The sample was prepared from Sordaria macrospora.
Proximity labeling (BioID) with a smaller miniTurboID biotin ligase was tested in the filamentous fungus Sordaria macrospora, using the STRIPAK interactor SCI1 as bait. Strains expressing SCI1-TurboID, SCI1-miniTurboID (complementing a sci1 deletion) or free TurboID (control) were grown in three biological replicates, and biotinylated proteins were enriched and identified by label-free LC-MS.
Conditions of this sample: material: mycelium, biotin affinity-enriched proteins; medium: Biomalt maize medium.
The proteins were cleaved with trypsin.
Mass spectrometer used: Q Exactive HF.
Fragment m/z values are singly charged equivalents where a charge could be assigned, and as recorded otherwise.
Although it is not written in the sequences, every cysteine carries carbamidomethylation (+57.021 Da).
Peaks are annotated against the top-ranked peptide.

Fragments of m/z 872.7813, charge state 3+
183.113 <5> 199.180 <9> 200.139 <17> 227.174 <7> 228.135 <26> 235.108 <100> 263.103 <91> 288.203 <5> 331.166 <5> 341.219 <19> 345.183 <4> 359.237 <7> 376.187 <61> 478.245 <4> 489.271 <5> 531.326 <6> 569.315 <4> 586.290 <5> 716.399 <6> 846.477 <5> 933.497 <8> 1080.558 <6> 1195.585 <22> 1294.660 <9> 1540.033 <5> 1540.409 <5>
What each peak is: 199.18 internal-LI-CO, 200.14 internal-IN-CO, 227.17 internal-LI, 228.14 internal-IN, 235.11 a2, 263.10 b2, 288.20 y2, 341.22 internal-LIN, 359.24 y3, 376.19 b3, 489.27 b4, 531.33 y5, 586.29 b5-NH3, 716.40 b6, 846.48 y8, 933.50 y9, 1080.56 y10, 1195.59 y11, 1294.66 y12
Proposed peptide: DFLINLIDSPGHVDFSSEVTAALR
Match confidence: 99%
Modifications: none
Elemental formula: C117H182N30O38
Mass error: -0.4 ppm
Bonds covered: 12 of 23
Protein: Elongation factor 2 (SMACR_00852, A0A8S9A7J5)
Position in protein: 99-122
Residues whose order the peaks leave open: D1-F2, N5-L6, I7-H12, S17-V19, T20-A21, L23-R24